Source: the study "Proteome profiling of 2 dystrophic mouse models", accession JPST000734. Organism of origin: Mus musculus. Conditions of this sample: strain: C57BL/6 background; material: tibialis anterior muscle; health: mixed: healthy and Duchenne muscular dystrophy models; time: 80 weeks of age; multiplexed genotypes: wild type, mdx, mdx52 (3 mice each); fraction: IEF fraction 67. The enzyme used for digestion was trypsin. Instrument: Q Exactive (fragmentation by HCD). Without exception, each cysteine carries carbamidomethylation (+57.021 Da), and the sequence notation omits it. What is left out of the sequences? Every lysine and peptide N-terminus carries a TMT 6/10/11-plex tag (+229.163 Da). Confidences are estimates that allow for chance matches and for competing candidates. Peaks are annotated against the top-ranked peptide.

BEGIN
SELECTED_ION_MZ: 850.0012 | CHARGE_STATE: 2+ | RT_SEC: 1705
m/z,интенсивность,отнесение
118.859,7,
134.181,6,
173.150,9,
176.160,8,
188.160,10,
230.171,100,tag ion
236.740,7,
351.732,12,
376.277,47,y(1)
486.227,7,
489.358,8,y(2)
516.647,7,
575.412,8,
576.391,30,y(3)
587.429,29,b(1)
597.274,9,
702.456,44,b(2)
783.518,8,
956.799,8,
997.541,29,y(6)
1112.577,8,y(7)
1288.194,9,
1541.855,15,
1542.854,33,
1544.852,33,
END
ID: KDYEESIK
Estimated probability: 99%
Formula: C68[13C]12H130N13[15N]3O23
Monoisotopic mass: 1697.9808 Da
Precursor mass error: +4.1 ppm
Intensity explained: 60%
Cleavages seen: 5 of 7
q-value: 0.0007
Source protein: Nebulin (Neb, A0A571BF58)
Residues: 6698-6705
Order not shown by the fragments: Y3-E5